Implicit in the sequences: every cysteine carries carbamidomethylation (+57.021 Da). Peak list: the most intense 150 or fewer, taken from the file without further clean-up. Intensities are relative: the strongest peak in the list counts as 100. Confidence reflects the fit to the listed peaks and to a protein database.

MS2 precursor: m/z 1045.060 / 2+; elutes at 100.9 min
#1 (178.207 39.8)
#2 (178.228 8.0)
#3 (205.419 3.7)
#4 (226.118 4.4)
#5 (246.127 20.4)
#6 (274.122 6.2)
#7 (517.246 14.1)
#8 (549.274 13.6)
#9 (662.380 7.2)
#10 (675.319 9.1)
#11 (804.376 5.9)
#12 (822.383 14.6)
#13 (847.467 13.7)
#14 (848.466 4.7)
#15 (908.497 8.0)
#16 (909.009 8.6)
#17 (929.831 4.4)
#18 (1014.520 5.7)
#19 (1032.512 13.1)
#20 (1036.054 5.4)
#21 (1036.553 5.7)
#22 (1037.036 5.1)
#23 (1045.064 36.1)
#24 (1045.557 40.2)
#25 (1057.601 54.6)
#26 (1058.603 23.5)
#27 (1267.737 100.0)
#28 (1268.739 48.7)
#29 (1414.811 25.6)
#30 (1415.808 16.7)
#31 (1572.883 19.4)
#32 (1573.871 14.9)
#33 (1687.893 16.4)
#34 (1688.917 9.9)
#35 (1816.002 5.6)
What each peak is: 662.380 -> y6, 847.467 -> y8, 1057.601 -> y10, 1267.737 -> y12, 1414.811 -> y13, 1572.883 -> y15, 1687.893 -> y16, 1816.002 -> y17, 908.497 -> y17^2, 274.122 -> b2, 517.246 -> b4, 675.319 -> b6, 822.383 -> b7, 1032.512 -> b9, 804.376 -> b7-H2O, 1014.520 -> b9-H2O, 246.127 -> a2, 1036.054 -> precursor-H2O^2, 1045.064 -> precursor^2, 848.466 -> y8+i, 1036.553 -> precursor-H2O^2+i, 1045.557 -> precursor^2+i, 1058.603 -> y10+i, 1268.739 -> y12+i, 1415.808 -> y13+i
Likeliest peptide: CLKDGTFPLPIGQSVTVTR (confidence 0.90)
Modified residues: only the fixed ones
Calculated mass: 2088.1038 Da
Bonds covered: 8 of 18

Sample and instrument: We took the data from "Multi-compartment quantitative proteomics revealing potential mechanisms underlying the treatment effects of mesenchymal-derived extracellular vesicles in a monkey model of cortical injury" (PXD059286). Taxon: Macaca mulatta. Aged female rhesus monkeys received a cortical injury to the hand area of primary motor cortex and were given intravenous vehicle (PBS) or mesenchymal stromal cell-derived extracellular vesicles; brain tissue, CSF and plasma proteomes were profiled over time. These runs are depleted plasma collected 14 days after injury, before the second infusion, from six monkeys. Conditions of this sample: material: depleted plasma; health: cortical injury of primary motor cortex; time: 14 days after injury (before second infusion). Digested with trypsin. Fragmentation: HCD; instrument: Orbitrap Fusion Lumos.